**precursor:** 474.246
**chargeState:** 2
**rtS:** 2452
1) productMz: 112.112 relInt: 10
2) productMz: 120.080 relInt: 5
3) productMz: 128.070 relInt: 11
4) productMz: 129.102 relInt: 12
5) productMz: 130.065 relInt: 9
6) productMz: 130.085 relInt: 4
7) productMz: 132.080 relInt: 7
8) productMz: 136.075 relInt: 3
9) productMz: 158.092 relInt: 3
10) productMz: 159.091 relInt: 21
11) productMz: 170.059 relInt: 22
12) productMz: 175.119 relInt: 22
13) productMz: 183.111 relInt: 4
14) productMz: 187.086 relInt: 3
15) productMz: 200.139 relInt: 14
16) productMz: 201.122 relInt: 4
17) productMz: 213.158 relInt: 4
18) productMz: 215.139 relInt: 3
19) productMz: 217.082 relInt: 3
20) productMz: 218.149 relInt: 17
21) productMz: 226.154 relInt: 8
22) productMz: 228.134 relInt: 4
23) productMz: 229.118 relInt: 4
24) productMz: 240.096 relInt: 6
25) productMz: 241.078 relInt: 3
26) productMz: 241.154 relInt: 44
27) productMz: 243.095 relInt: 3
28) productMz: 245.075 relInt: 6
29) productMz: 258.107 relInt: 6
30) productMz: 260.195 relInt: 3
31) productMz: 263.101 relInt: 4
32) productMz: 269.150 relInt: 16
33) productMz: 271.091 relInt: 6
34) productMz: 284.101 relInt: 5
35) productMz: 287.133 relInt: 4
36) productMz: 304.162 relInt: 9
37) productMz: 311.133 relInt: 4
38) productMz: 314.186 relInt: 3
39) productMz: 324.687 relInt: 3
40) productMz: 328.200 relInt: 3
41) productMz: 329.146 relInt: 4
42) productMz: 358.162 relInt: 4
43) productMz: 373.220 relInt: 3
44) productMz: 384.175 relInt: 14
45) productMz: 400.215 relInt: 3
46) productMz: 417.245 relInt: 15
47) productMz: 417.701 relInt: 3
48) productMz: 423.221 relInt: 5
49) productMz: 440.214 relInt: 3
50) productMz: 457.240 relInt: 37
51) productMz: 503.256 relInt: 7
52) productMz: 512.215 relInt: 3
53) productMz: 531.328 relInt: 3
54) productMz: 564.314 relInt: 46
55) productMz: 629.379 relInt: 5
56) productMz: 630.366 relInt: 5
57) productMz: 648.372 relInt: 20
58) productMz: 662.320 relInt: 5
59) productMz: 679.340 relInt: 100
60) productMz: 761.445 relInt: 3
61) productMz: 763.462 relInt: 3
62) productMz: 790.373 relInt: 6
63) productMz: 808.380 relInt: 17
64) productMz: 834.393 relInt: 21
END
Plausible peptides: {"(+26.02)-IEDFLER": "highly likely"}
Modified residues: an acetaldehyde adduct on the N-terminus
Calculated mass: 946.4760 Da
Explained intensity: 50%
Backbone bonds with an ion: 6 of 6
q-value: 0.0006
From protein: Small ribosomal subunit protein uS4 (Rps9, Q6ZWN5)
Residues: 102-108
Measured neutral mass: 946.477 Da
Interpreted peaks:
175.119 → y1
304.162 → y2
417.245 → y3
564.314 → y4
679.340 → y5
808.380 → y6
269.150 → b2
384.175 → b3
158.092 → y1-NH3
287.133 → y2-NH3
400.215 → y3-NH3
662.320 → y5-NH3
790.373 → y6-H2O
112.112 → a1
241.154 → a2
217.082 → int. ED-CO
245.075 → int. ED
263.101 → int. DF
120.080 → imm. F

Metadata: Sampled organism(s): Mus musculus. The digestion used trypsin. Which instrument and fragmentation? Orbitrap Fusion Lumos and HCD.